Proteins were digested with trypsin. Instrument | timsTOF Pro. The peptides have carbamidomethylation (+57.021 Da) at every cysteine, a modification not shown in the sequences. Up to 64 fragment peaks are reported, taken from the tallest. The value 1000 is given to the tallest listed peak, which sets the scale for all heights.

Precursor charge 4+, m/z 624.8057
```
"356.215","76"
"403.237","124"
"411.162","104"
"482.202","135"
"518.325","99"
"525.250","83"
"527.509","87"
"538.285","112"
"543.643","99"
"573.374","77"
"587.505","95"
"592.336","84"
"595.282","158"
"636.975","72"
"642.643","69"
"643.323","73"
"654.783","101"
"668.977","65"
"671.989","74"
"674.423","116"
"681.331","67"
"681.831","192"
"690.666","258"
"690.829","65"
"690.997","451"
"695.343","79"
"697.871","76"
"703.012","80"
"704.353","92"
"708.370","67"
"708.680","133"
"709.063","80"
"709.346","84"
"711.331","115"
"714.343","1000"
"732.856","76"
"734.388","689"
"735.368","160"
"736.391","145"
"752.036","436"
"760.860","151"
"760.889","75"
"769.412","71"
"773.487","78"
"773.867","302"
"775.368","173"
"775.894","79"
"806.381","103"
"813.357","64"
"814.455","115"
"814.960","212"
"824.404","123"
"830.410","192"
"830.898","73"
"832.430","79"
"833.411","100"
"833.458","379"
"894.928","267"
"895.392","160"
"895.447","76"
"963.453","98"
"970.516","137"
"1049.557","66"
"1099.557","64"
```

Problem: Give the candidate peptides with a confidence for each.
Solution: {"ELIAGSHELGQDFEHVSMLLDR": "90%"}

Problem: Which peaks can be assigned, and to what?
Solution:
- b(3), 356.215
- y(3), 403.237
- int(GSHE), 411.162
- y(16)^3, 642.643
- y(11)^2, 681.331
- y(18)^3, 690.666
- b(13)-17^2, 690.829
- y(18)^3 isotope, 690.997
- b(7), 708.370
- y(19)^3, 714.343
- y(6), 734.388
- y(20)^3, 752.036
- y(13)^2, 773.867
- y(14)^2, 830.410
- y(7), 833.458
- y(15)^2, 894.928
- y(16)^2, 963.453
- y(8), 970.516
- y(9), 1099.557

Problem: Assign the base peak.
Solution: The ion y(19)^3 gives the peak at m/z 714.343; it corresponds to the last 19 residues (AGSHELGQDFEHVSMLLDR), charge 3+.

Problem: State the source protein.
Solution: Spectrin beta chain (EDS130_LOCUS7633, A0A813WL55, Adineta ricciae), residues 1798 to 1819 (other genes whose proteins hold it: 4).

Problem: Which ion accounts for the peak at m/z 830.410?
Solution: At m/z 830.410: y(14)^2, corresponding to the last 14 residues (LGQDFEHVSMLLDR), charge 2+.

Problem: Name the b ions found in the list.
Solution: b3 and b7.